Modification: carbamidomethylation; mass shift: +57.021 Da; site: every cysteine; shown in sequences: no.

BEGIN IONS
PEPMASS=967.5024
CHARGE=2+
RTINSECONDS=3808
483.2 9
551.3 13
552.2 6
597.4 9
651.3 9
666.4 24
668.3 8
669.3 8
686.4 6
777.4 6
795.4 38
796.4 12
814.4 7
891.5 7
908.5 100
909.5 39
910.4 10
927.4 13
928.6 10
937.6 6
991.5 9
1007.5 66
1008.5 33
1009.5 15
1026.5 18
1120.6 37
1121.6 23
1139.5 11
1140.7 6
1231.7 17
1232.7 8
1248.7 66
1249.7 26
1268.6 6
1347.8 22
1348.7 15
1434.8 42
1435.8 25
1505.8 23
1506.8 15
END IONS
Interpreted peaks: y5 551.3, y6 +D 666.4, y7 +E 795.4, y8 +L 908.5, y9 +V 1007.5, y10 +L 1120.6, y11 +Q 1248.7, y12 +V 1347.8, y13 +S 1434.8, y14 +A 1505.8, b8 686.4, b9 +Q 814.4, b10 +L 927.4, b11 +V 1026.5, b12 +L 1139.5, b13 +E 1268.6, y7-18 777.4, y8-17 891.5, y11-17 1231.7, b6-17 483.2, b8-18 668.3, y5 iso1 552.2, y7 iso1 796.4, y8 iso1 909.5, y9 iso1 1008.5, b12 iso1 1140.7, y11-17 iso1 1232.7, y11 iso1 1249.7, y12 iso1 1348.7, y13 iso1 1435.8, y14 iso1 1506.8
Leading candidate: AGDNAASVQLVLEDGSLFK
Conf.: 0.90
Mods: none | Elemental formula: C84H136N22O30 | Matched intensity: 88% | Bond coverage: 10 of 18 | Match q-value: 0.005 | From protein: Probable efflux pump periplasmic linker TtgA (ttgA, Q88N30) | Species: Pseudomonas putida | Measured neutral mass: 1932.990 Da | Order taken from the database: A1-A5, G15-K19

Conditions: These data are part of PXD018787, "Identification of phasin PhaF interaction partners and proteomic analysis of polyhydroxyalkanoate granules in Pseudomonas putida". This sample is of Pseudomonas putida KT2440 origin. Recorded for this sample: strain: KT2440; material: PHA granules; medium: M63 nitrogen-limited minimal medium with 15 mM sodium octanoate; time: 24 hours; extract: sucrose gradient granule isolation. Digestion of the proteins employed trypsin. Data were collected with CID fragmentation on LTQ Orbitrap Velos. MS2 resolution: low (0.5 m/z tolerance).